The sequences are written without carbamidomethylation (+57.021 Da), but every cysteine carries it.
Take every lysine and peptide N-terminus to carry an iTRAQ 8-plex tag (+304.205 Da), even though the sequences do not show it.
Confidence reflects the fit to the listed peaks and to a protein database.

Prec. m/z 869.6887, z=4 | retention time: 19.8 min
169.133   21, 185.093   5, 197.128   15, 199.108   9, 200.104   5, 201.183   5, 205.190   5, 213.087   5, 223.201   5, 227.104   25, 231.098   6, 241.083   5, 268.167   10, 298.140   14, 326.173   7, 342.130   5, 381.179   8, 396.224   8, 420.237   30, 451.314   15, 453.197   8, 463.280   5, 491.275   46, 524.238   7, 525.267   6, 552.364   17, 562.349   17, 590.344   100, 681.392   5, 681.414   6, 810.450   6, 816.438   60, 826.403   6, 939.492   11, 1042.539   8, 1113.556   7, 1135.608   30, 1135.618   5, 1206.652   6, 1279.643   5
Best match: DAVPEPEATTEAPVAQETEAPVEEETK
Estimated confidence: 99%
Mods: only the fixed ones; Elemental formula: C135[13C]14H239N35[15N]2O57; Calculated monoisotopic mass: 3474.7351 Da; Bond coverage: 13 of 26; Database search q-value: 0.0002; Measured neutral mass: 3474.726 Da; Order not fixed by the main ion series: P4-E5, P6-E7, T9-E19, P21-V22
Explained peaks: y1 451.314, y2 552.364, y3 681.414, y4 810.450, y5 939.492, y7 1135.618, y8 1206.652, b1 420.237, b2 491.275, b3 590.344, b5 816.438, b7 1042.539, b8 1113.556, a2 463.280, a3 562.349, int(VP-CO) 169.133, int(VP) 197.128, int(PE-CO) 199.108, int(AQ) 200.104, int(TE-H2O) 213.087, int(PE) 227.104, int(TE) 231.098, int(AVP) 268.167, int(PEA) 298.140, int(VPE) 326.173, int(PVAQ) 396.224, int(PEPE) 453.197, int(PVAQE) 525.267

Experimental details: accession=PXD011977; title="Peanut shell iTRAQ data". The analysed material came from Arachis hypogaea. Conditions of this sample: run type: fraction series; material: shell; extract: high-pH reversed-phase peptide fraction; itraq channels: mixed treatment conditions. For digestion, trypsin was used. Instrument = TripleTOF 5600.